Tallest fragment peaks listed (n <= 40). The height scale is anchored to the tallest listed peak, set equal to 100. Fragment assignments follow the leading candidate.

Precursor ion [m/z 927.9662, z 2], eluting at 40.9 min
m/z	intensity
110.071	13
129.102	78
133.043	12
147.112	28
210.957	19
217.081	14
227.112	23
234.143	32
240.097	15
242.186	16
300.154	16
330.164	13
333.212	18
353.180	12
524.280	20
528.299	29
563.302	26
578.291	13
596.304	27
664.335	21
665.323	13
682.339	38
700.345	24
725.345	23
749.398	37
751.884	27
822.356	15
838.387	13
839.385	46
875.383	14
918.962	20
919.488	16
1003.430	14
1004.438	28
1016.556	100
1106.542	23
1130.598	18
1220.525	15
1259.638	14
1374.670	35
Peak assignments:
y1 147.112
y2 234.143
y3 333.212
y5 563.302
y7 749.398
y10 1016.556
y11 1130.598
y12 1259.638
y13 1374.670
y14++ 751.884
b2 240.097
b3 353.180
b5 596.304
b6 725.345
b7 839.385
b10 1106.542
y1-H2O 129.102
b5-H2O 578.291
b7-NH3 822.356
precursor-H2O++ 918.962
internal IK 242.186
internal VTE 330.164
Rank 1: (-17.03)-QQIKDENPGISVTEVSK
Confidence: 0.90
Formula: C79H131N21O30
Calculated monoisotopic mass: 1853.9371 Da
Precursor error: -10.4 ppm
Intensity explained: 65%
Cleavages seen: 11 of 16
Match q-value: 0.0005
Precursor neutral mass: 1853.918 Da

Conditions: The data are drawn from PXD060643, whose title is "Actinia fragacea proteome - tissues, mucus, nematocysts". Taxonomy: Actinia fragacea. Digestion was done with trypsin. Spectra from Q Exactive HF, fragmentation method HCD.